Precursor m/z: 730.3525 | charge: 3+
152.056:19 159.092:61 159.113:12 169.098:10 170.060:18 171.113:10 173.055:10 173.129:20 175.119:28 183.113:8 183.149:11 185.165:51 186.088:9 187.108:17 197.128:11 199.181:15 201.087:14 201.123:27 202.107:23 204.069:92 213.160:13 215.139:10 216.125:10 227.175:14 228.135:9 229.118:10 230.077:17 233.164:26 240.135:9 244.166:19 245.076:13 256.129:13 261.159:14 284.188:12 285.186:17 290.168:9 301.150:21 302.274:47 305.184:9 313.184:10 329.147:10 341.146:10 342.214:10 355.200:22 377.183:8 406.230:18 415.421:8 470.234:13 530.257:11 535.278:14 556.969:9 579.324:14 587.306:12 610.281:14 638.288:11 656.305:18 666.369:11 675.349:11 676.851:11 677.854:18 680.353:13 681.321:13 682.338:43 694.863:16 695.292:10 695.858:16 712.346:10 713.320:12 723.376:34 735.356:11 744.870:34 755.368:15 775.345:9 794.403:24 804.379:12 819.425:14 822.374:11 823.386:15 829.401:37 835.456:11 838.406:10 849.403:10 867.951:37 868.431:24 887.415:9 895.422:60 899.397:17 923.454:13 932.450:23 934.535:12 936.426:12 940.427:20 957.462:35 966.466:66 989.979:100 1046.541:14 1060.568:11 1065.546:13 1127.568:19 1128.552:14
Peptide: EEGAQLAAEYGIQFFETSAK, probability 90%
Mods: none; Monoisotopic mass: 2188.0324 Da; Mass error: +1.5 ppm; Intensity explained: 15%; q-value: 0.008; Order not fixed by the main ion series: E1-E9, G11-I12, S18-K20
Peak assignments:
| m/z | ion |
|---|---|
| 201.123 | y2-NH3 |
| 305.184 | y3 |
| 406.230 | y4 |
| 470.234 | y8-H2O(2+) |
| 535.278 | y5 |
| 610.281 | b6-H2O |
| 681.321 | b7-H2O |
| 682.338 | y6 |
| 829.401 | y7 |
| 899.397 | b9 |
| 940.427 | y8-NH3 |
| 957.462 | y8 |
| 1127.568 | y10 |

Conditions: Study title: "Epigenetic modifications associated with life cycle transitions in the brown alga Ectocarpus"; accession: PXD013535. Source organism: Ectocarpus siliculosus. Conditions of this sample: strain: Ec32; material: histones from isolated nuclei; extract: acid-extracted histones, SDS-PAGE gel band, protease digest. Enzyme: trypsin. Instrument = Q Exactive HF-X; fragmentation = HCD.